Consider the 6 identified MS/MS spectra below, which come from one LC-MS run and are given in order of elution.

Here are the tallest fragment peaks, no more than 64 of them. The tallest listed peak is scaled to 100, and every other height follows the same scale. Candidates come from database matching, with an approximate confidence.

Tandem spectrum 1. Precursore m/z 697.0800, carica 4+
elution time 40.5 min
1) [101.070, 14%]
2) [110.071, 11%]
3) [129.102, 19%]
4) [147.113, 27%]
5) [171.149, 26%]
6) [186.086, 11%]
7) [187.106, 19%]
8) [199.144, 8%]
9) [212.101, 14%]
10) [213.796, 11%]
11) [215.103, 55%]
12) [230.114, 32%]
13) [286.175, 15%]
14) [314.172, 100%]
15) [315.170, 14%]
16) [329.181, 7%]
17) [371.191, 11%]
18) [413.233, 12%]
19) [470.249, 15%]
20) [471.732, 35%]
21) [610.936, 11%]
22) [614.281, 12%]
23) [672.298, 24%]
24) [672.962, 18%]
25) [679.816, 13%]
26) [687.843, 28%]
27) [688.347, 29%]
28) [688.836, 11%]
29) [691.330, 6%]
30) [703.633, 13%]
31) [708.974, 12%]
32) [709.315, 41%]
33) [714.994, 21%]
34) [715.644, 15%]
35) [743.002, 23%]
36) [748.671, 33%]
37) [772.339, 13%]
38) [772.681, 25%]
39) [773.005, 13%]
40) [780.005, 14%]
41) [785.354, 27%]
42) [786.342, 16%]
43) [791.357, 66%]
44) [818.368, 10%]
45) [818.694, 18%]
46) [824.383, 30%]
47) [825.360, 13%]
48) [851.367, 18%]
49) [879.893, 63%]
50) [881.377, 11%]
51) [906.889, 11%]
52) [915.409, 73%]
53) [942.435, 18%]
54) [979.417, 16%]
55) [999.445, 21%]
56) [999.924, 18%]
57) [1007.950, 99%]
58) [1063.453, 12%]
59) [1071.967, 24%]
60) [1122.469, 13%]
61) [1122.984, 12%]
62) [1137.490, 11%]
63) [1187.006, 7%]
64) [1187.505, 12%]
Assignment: VDVVGATQGQAGSCSRGPGDGGSRDHWK via the M+1 peak 90%
Modified residues: none | Backbone bonds with an ion: 13 of 27 | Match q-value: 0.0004 | Neutral mass: 2784.291 Da (M+1 peak)
Assigned peaks:
| m/z | ion |
|---|---|
| 314.172 | b3+ |
| 1007.950 | y20++ |
| 915.409 | y18++ |
| 791.357 | y24+++ |
| 879.893 | y17++ |
| 215.103 | b2+ |
| 471.732 | y8++ |
| 748.671 | y22+++ |
| 230.114 | int. TQ |
| 824.383 | y25+++ |
| 147.113 | y1+ |
| 171.149 | int. VV-CO |
| 772.681 | b25+++ isotope |
| 1071.967 | y21++ |
| 672.298 | y20+++ |
| 999.445 | y20-NH3++ |
| 714.994 | y21+++ |
| 129.102 | y1-H2O+ |
| 187.106 | a2+ |
| 851.367 | y16++ |
| 286.175 | a3+ |
| 470.249 | y3+ |
| 101.070 | Imm-Q |
| 772.339 | b25+++ |
| 1063.453 | y21-NH3++ |
| 413.233 | b4+ |
| 371.191 | y5++ |
| 186.086 | int. QG |
| 906.889 | y18-NH3++ |
| 110.071 | Imm-H |
| 199.144 | int. VV |
| 329.181 | int. VGAT |

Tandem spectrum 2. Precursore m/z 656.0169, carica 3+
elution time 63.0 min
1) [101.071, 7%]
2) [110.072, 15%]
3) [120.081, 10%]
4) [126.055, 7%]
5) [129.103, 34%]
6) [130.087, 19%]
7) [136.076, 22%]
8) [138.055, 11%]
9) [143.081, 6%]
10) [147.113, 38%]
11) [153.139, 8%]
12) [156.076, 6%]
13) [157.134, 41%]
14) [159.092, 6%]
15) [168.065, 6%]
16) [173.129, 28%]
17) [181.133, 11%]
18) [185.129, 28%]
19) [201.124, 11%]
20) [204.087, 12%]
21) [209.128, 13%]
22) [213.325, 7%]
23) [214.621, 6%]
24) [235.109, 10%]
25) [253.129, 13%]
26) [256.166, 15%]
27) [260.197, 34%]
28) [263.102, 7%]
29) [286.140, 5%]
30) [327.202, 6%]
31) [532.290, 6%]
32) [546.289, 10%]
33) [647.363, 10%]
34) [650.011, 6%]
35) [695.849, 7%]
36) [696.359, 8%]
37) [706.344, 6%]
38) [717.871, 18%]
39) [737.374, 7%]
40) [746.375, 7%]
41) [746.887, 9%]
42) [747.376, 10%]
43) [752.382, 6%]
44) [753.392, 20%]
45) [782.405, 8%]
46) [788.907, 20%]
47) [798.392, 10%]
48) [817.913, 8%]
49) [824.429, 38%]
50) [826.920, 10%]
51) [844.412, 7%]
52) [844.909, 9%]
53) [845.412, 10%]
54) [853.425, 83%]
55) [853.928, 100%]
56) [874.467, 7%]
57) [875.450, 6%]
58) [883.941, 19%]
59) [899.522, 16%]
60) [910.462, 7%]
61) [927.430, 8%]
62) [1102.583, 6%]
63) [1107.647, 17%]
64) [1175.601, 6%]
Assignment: RRDAPNGPNLPMATVDIK via the M+1 peak 85%
Modified residues: none | Backbone bonds with an ion: 7 of 17 | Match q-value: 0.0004 | Neutral mass: 1965.029 Da (M+1 peak)
Assigned peaks:
| m/z | ion |
|---|---|
| 853.928 | b16++ isotope |
| 853.425 | b16++ |
| 147.113 | y1+ |
| 260.197 | y2+ |
| 129.103 | y1-H2O+ |
| 130.087 | y1-NH3+ |
| 845.412 | b16-NH3++ isotope |
| 546.289 | b10++ |
| 826.920 | y16++ |
| 844.909 | b16-NH3++ |
| 817.913 | y16-H2O++ |
| 746.375 | b14++ |
| 874.467 | y8+ |
| 695.849 | b13++ |
| 737.374 | b14-H2O++ |
| 844.412 | b16-H2O++ |
| 650.011 | precursor-NH3+++ |
| 214.621 | b3++ |

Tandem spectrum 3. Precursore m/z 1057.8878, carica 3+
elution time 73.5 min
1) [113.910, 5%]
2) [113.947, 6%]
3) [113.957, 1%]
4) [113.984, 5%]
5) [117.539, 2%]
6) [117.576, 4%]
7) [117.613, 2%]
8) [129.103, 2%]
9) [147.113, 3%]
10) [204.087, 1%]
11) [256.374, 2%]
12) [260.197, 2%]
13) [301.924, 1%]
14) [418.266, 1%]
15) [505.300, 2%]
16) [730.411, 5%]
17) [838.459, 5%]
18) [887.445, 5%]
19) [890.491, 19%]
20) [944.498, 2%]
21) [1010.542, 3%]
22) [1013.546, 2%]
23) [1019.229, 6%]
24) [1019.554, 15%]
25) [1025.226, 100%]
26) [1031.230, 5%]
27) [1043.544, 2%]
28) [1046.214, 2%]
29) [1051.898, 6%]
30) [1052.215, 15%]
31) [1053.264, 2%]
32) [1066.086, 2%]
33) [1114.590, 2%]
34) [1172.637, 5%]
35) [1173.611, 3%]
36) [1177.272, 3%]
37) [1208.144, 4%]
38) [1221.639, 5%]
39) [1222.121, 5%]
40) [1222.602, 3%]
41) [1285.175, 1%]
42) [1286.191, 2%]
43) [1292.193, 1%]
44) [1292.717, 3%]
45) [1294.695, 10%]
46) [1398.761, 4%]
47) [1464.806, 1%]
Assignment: MNQLLSRTPALS[Phospho]PQRPLTTQQPQSGTLK 85%
Modified residues: phosphorylation on S12 | Backbone bonds with an ion: 8 of 27 | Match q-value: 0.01 | Neutral mass: 3170.642 Da
Assigned peaks:
| m/z | ion |
|---|---|
| 1025.226 | precursor-H3PO4+++ |
| 890.491 | y16++ |
| 1052.215 | precursor-NH3+++ |
| 1294.695 | b12-H3PO4+ |
| 887.445 | b15++ |
| 730.411 | y7+ |
| 1172.637 | b21-H3PO4++ |
| 838.459 | b15-H3PO4++ |
| 1398.761 | y13+ |
| 147.113 | y1+ |
| 129.103 | y1-H2O+ |
| 260.197 | y2+ |
| 505.300 | y5+ |
| 944.498 | b8+ |
| 1114.590 | y20++ |
| 418.266 | y4+ |
| 1285.175 | b23-H3PO4++ |

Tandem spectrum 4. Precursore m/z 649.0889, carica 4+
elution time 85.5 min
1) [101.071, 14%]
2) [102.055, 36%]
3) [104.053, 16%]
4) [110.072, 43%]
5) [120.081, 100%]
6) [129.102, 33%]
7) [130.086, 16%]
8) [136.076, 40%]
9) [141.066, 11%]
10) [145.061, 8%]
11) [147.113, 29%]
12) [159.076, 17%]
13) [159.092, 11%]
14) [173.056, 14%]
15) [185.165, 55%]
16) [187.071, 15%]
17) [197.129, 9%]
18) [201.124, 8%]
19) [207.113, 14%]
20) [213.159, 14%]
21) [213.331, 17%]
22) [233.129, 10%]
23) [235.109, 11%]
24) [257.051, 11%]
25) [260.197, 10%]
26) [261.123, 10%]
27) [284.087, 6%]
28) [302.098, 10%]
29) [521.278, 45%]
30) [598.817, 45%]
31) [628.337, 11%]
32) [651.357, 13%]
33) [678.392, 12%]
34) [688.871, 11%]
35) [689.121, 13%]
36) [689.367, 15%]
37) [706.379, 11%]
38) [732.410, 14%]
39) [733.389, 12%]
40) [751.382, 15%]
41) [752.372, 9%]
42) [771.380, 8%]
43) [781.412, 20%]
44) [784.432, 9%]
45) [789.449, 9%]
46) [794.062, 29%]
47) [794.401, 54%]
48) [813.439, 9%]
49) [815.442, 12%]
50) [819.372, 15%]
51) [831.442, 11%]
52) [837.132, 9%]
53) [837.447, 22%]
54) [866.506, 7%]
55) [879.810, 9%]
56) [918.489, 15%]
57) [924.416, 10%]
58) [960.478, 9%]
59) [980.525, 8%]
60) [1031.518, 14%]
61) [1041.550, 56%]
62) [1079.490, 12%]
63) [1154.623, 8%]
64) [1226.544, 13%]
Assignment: VIETRTMEAPYFLPEHIFRDK via the M+1 peak 99%
Modified residues: none | Backbone bonds with an ion: 10 of 20 | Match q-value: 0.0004 | Neutral mass: 2592.326 Da (M+1 peak)
Assigned peaks:
| m/z | ion |
|---|---|
| 120.081 | Imm-F |
| 1041.550 | y8+ |
| 185.165 | a2+ |
| 794.401 | y19+++ isotope |
| 521.278 | y8++ |
| 110.072 | Imm-H |
| 136.076 | Imm-Y |
| 102.055 | Imm-E |
| 129.102 | y1-H2O+ |
| 147.113 | y1+ |
| 794.062 | y19+++ |
| 781.412 | y12++ |
| 104.053 | Imm-M |
| 130.086 | y1-NH3+ |
| 213.159 | b2+ |
| 1031.518 | b9+ |
| 651.357 | y10++ |
| 815.442 | y6+ |
| 678.392 | y5+ |
| 831.442 | b7+ |
| 261.123 | int. PY |
| 233.129 | int. PY-CO |
| 813.439 | b7-H2O+ |
| 960.478 | b8+ |
| 1154.623 | y9+ |

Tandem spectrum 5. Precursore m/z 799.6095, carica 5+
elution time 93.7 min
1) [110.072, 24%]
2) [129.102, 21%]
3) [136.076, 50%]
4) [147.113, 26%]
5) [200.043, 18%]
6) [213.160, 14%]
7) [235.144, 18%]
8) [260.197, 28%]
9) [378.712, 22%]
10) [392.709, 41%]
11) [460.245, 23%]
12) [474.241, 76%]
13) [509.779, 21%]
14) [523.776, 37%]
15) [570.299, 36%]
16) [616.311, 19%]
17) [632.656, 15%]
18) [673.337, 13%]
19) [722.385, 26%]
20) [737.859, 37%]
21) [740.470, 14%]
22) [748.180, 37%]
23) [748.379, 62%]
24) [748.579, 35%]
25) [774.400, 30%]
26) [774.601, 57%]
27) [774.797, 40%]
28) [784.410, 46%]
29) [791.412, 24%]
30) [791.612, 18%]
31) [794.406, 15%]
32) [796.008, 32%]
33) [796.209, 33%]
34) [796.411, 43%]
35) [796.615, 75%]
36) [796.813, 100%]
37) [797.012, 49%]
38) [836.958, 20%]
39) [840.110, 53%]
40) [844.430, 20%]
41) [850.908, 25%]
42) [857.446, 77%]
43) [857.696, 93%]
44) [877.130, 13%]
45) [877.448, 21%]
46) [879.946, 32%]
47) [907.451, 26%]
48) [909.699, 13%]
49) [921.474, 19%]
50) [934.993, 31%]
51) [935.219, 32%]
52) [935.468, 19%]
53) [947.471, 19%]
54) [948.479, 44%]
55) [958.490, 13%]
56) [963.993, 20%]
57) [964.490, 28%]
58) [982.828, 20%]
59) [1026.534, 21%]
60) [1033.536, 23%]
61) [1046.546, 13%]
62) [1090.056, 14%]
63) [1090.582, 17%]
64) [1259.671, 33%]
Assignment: YVDRIHYVGQNEPELLVAHAYTRYMGDLSGGQVLK via the M+2 peak 90%
Modified residues: none | Backbone bonds with an ion: 14 of 34 | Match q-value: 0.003 | Neutral mass: 3993.011 Da (M+2 peak)
Assigned peaks:
| m/z | ion |
|---|---|
| 474.241 | b7++ |
| 840.110 | y23+++ |
| 136.076 | Imm-Y |
| 784.410 | b6+ |
| 948.479 | y17++ |
| 392.709 | b6++ |
| 523.776 | b8++ |
| 737.859 | b12++ |
| 1259.671 | y23++ |
| 879.946 | y16++ |
| 964.490 | b16++ isotope |
| 260.197 | y2+ |
| 907.451 | b15++ |
| 147.113 | y1+ |
| 850.908 | b14++ |
| 110.072 | Imm-H |
| 1033.536 | y19++ |
| 129.102 | y1-H2O+ |
| 982.828 | y27+++ |
| 844.430 | y15++ |
| 963.993 | b16++ |
| 947.471 | b7+ |
| 616.311 | b10++ |
| 235.144 | a2+ |
| 632.656 | y17+++ |
| 1046.546 | b8+ |
| 673.337 | b11++ |

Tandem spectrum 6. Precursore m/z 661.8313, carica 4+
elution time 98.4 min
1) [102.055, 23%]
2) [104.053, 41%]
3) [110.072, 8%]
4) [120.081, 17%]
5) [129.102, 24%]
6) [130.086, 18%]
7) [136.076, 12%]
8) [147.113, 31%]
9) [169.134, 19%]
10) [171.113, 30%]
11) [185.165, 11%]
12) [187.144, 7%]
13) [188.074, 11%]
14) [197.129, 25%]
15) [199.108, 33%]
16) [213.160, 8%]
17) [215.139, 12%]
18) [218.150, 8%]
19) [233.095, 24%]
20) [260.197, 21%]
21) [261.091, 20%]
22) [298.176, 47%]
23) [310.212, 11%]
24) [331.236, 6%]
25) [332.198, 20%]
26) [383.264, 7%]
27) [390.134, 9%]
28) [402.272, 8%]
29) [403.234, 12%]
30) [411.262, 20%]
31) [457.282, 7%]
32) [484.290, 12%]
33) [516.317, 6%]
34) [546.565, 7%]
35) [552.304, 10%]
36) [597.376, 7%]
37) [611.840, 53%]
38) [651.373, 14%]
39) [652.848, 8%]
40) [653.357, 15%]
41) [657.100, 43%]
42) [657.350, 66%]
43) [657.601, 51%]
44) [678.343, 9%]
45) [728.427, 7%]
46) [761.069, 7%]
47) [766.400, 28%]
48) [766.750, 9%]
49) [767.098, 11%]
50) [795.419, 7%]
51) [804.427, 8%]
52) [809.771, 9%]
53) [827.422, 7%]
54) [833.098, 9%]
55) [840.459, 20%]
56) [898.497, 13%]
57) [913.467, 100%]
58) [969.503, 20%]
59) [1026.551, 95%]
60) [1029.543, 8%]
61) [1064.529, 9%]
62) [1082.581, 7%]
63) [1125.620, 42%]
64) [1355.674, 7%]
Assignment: MEEIGRISIEMN[Deamidated]GTLEDQLSHLK 95%
Modified residues: deamidation on N12 | Backbone bonds with an ion: 11 of 22 | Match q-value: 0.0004 | Neutral mass: 2643.296 Da
Assigned peaks:
| m/z | ion |
|---|---|
| 104.053 | Imm-M |
| 147.113 | y1+ |
| 233.095 | a2+ |
| 129.102 | y1-H2O+ |
| 102.055 | Imm-E |
| 260.197 | y2+ |
| 261.091 | b2+ |
| 840.459 | y7+ |
| 969.503 | y8+ |
| 130.086 | y1-NH3+ |
| 484.290 | y4+ |
| 390.134 | b3+ |
| 678.343 | y12++ |
| 110.072 | Imm-H |
| 1029.543 | b9+ |
| 597.376 | y5+ |
| 1355.674 | y12+ |
| 1082.581 | y9+ |
| 795.419 | y21+++ |

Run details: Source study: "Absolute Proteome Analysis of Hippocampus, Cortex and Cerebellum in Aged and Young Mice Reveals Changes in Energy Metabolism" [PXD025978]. The material is from Mus musculus. Sample details: strain: C57BL/10J; extract: SDS lysate, MED FASP LysC and trypsin digest. The proteins had been digested by trypsin. Acquisition: HCD on Q Exactive HF.